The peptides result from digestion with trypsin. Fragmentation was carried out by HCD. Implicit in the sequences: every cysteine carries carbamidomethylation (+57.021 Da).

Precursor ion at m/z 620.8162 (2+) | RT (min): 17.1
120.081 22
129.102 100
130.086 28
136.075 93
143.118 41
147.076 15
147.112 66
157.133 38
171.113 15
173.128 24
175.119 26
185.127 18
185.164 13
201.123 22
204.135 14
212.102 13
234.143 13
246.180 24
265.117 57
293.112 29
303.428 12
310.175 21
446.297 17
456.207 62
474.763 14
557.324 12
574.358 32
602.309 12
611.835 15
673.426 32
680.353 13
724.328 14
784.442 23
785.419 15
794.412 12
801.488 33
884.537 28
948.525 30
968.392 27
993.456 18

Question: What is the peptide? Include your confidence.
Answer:
* YEM[Oxidation]QVQTVVK, 99%

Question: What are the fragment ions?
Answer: {"129.10": "y1-H2O", "130.09": "y1-NH3", "136.08": "Imm-Y", "147.11": "y1", "173.13": "int. TV-CO", "201.12": "int. TV", "246.18": "y2", "265.12": "a2", "293.11": "b2", "446.30": "y4", "474.76": "y8 2+", "557.32": "y5-NH3", "574.36": "y5", "673.43": "y6", "784.44": "y7-NH3", "801.49": "y7", "948.53": "y8"}

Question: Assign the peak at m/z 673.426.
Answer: Ion y6 is the peak at m/z 673.426: the last 6 residues (VQTVVK), charge 1+.

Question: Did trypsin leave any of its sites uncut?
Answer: No missed sites.